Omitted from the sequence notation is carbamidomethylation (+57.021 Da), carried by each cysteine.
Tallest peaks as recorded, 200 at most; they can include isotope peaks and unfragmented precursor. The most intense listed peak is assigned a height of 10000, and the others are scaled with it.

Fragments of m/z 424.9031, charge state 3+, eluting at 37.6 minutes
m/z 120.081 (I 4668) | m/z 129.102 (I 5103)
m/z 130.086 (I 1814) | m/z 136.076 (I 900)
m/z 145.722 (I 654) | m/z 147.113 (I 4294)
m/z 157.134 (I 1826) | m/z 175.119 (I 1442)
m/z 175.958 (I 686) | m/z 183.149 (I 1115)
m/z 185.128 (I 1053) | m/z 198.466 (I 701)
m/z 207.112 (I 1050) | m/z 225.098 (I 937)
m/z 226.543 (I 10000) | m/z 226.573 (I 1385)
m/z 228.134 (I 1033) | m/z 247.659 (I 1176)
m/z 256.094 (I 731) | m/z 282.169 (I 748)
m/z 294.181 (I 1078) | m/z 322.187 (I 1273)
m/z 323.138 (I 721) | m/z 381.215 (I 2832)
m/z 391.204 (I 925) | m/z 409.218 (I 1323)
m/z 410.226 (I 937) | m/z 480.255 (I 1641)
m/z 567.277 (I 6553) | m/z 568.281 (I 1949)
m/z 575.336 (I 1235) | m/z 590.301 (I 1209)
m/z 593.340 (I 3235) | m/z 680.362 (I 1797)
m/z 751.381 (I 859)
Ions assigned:
147.113  y1 +K
294.181  y2 +F
381.215  y3 +S
567.277  y5 +GE
680.362  y6 +L
185.128  b2 +IA
322.187  b3 +H
409.218  b4 +S
593.340  b6 +IA
129.102  y1-H2O
130.086  y1-NH3
391.204  b4-H2O
575.336  b6-H2O
157.134  a2
225.098  internal HS
120.081  imm F
568.281  y5 iso1
Putative peptide: IAHSIALGESFK
Estimated confidence: 99%
Formula: C58H93N15O17 | Mass error: +0.1 ppm | Share of listed intensity explained: 61% | Cleavages seen: 8 of 11 | Measured neutral mass: 1271.687 Da | Order taken from the database: I1-A2, I5-A6, G8-E9

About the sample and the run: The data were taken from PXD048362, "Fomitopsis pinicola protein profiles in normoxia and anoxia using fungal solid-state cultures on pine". Material from Fomitopsis pinicola was analysed. Protein digestion was performed with trypsin. Data acquired on Orbitrap Exploris 480.